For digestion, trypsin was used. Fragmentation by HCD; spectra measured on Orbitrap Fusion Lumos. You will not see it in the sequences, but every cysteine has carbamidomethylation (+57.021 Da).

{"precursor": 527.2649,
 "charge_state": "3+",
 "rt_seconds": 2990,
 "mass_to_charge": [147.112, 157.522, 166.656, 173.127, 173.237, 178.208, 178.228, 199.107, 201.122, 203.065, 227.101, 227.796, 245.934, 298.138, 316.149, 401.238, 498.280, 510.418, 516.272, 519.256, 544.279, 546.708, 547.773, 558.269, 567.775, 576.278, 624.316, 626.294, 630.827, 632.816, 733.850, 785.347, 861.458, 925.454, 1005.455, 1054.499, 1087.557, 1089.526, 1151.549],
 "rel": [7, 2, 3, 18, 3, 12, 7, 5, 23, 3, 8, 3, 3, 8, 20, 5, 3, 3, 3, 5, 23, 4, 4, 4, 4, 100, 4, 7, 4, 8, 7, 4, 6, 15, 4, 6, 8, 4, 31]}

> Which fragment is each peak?
147.112: y1
173.127: a2
199.107: PE-28 internal
201.122: b2
203.065: SD internal
227.101: PE internal
298.138: b3-18
316.149: b3
544.279: y9-64(2+)
576.278: y9(2+)
626.294: y5
632.816: y10(2+)
733.850: y12(2+)
861.458: y7-64
925.454: y7
1054.499: y8
1151.549: y9

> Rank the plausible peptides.
LSDIPEGK(gg)NM(ox)AFK (confidence 99%)